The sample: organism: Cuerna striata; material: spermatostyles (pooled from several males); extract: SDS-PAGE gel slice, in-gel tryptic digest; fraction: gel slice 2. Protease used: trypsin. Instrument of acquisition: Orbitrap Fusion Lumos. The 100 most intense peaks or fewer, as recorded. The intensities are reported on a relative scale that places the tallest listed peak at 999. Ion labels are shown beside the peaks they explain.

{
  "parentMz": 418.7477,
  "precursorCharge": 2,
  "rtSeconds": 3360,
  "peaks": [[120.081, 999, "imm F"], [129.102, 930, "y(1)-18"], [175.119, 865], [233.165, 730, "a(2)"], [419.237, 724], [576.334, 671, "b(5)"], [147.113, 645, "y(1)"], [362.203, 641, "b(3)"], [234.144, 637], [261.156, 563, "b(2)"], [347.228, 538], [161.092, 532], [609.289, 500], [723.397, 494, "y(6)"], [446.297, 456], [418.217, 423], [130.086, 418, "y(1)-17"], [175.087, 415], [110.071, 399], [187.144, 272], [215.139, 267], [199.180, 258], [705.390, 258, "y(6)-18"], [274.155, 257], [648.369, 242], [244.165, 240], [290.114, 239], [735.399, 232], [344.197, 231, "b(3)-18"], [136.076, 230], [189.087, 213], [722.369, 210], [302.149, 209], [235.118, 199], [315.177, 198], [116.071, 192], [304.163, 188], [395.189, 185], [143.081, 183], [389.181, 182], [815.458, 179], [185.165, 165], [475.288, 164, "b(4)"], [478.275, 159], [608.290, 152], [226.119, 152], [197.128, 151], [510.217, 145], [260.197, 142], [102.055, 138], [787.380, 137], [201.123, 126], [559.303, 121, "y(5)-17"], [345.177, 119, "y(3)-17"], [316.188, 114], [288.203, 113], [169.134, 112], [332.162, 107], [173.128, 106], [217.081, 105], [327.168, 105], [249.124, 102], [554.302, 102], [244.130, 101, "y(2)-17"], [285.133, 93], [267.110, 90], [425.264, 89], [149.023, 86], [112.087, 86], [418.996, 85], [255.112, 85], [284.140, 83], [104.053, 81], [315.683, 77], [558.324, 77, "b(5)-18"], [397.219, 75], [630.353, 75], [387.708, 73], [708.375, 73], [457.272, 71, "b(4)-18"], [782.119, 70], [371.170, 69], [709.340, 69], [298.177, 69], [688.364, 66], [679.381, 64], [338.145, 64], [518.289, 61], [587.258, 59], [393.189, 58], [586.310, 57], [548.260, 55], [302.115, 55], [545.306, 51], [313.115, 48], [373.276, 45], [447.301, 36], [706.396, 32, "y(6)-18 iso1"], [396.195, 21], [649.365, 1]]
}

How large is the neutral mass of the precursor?
835.481 Da = 2 × (m/z − 1.00728).

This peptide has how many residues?
A total of 7 residues.

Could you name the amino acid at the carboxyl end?
Residue: lysine (K).

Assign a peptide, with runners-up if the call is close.
IFTLTNK
Reliability: 0.99

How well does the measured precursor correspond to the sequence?
Theory gives m/z 418.7475; the error is then +0.6 ppm.

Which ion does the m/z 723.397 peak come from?
The ion at m/z 723.397 is y(6), corresponding to the last 6 residues (FTLTNK), charge 1+.